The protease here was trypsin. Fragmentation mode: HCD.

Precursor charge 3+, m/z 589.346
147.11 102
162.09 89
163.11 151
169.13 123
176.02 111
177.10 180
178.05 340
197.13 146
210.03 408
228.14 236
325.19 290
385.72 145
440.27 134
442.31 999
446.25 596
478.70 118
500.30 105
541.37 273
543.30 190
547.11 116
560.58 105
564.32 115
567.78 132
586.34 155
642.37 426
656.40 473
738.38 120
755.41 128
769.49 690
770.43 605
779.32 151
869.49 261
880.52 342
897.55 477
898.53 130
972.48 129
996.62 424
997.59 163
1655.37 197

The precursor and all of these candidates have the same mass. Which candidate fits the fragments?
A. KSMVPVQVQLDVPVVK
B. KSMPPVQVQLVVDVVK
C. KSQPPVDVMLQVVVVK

Which one? A, KSMVPVQVQLDVPVVK.

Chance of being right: 99%
Ions assigned: 442.31: y4; 769.49: y7; 770.43: b7; 446.25: b4; 897.55: y8; 656.40: y6; 642.37: b6; 996.62: y9; 880.52: y8-NH3; 325.19: int(PVQ); 541.37: y5; 869.49: b8; 228.14: int(VQ); 543.30: b5; 197.13: int(VP); 385.72: b7 2+; 440.27: y8-H2O 2+; 169.13: int(VP-CO); 147.11: y1